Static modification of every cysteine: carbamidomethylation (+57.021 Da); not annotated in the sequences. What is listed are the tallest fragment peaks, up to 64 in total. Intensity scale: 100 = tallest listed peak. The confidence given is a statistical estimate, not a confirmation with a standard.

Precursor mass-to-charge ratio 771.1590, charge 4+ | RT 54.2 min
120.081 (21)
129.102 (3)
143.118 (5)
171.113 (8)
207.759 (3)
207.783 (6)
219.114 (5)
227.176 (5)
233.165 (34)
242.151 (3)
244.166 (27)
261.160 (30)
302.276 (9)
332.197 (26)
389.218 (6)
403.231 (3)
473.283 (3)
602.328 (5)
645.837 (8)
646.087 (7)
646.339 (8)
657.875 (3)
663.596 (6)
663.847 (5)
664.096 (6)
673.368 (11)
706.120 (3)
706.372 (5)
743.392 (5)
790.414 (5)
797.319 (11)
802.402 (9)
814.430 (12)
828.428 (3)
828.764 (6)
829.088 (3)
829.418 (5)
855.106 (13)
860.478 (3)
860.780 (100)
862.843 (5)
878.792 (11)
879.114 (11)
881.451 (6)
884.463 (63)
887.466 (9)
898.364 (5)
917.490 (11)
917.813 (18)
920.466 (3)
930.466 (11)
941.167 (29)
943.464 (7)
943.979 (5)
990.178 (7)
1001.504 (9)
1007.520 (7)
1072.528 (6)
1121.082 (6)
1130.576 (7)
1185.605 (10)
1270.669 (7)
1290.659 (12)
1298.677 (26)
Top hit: LFAVAPNQNLKEQ(+0.98)GLRDIASTPHELYR - 65%
Peaks accounted for:
120.081  imm F
143.118  AV-CO internal
171.113  AV internal
219.114  FA internal
233.165  a2
242.151  AVA internal
261.160  b2
332.197  b3
389.218  FAVA internal
706.120  y25^4+
706.372  y25^4+ iso1
790.414  y20^3+
814.430  y6
828.428  y21^3+
828.764  y21^3+ iso1
860.780  y22^3+
884.463  y23^3+
917.490  y24^3+
941.167  y25^3+
943.464  y16^2+
990.178  y26^3+
1007.520  y17^2+
1121.082  y19^2+
1290.659  y22^2+

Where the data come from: This one is from Homo sapiens. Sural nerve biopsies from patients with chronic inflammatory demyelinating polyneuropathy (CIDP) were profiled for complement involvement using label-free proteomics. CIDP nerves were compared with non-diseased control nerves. Conditions of this sample: material: sural nerve. Protein digestion was performed with trypsin. Which instrument and fragmentation? Q Exactive HF and HCD.